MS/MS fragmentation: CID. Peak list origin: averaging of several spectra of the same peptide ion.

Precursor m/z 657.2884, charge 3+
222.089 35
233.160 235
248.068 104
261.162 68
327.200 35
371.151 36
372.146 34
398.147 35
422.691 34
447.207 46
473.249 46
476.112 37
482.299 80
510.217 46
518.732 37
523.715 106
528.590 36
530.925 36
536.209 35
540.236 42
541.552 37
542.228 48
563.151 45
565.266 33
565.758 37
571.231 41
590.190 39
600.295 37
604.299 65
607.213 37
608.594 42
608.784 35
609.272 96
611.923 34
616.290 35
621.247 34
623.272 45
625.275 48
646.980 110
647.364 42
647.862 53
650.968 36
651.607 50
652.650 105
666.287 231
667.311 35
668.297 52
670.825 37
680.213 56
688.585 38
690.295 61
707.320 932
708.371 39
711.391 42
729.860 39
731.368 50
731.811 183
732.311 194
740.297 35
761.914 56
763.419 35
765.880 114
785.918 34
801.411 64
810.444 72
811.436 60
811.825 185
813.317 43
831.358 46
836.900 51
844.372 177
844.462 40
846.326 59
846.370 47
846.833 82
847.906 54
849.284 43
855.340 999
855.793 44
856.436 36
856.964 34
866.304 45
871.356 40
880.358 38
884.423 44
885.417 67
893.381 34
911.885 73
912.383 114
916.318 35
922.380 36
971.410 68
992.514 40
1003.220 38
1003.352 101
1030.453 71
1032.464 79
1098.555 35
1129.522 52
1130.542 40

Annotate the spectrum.
y5	707.320
y6 +H	844.372
y6(2+)	422.691
y7 +W	1030.453
y8 +V	1129.522
y8(2+)	565.266
y9(2+) +S	608.784
y10(2+) +D	666.287
y11(2+) +M	731.811
y12(2+) +C[Carbamidomethyl]	811.825
y12(3+)	541.552
y13(2+) +S	855.340
y14(2+) +L	911.885
y5-17	690.295
y13-18(2+)	846.326
y13-17(2+)	846.833
b5-18	621.247
b8-18	922.380
a2	233.160
p-17(3+)	651.607
int(SC[Carbamidomethyl])	248.068
y11(2+) isotope	732.311
y14(2+) isotope	912.383
y8 isotope	1130.542

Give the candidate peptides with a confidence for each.
FLSC[Carbamidomethyl]MDSVWHPQC[Carbamidomethyl]FR
Estimated confidence: 0.99
Alternatives: none close